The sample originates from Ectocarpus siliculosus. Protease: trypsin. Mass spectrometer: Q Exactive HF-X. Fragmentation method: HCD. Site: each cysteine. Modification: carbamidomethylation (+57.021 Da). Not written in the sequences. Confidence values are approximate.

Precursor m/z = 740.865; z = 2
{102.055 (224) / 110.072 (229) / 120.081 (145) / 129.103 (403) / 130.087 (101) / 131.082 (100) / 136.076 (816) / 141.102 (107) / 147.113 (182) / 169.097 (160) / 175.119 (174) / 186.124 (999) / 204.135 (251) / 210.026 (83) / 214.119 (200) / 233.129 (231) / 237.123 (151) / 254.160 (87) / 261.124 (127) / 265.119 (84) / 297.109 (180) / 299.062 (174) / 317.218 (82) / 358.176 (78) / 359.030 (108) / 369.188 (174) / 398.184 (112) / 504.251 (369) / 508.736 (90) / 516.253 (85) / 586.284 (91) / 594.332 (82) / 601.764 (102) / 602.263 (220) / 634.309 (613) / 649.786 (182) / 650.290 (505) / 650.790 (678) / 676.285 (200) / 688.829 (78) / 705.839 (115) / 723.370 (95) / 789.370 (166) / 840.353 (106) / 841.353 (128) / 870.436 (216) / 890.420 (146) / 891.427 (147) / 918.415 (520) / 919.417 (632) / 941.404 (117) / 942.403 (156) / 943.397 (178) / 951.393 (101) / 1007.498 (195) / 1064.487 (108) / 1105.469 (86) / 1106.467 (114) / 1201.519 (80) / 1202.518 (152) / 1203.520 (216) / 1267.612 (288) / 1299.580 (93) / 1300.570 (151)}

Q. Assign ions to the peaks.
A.
- y(1), 147.113
- y(2), 204.135
- y(3), 317.218
- y(6), 723.370
- y(7), 870.436
- y(8), 1007.498
- y(8)^2, 504.251
- y(10), 1267.612
- y(10)^2, 634.309
- b(2), 214.119
- y(1)-H2O, 129.103
- y(1)-NH3, 130.087
- a(2), 186.124
- int PYH, 398.184
- imm E, 102.055
- imm H, 110.072
- imm F, 120.081
- imm Y, 136.076

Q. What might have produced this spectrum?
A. NVPYHFEYNLGK (prob. 0.99)

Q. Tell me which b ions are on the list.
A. b2.

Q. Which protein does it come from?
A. Uncharacterized protein (Esi_0003_0047, D7FVV2), residues 148 to 159.

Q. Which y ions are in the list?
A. y1, y2, y3, y6, y7, y8 and y10.

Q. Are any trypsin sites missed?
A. No.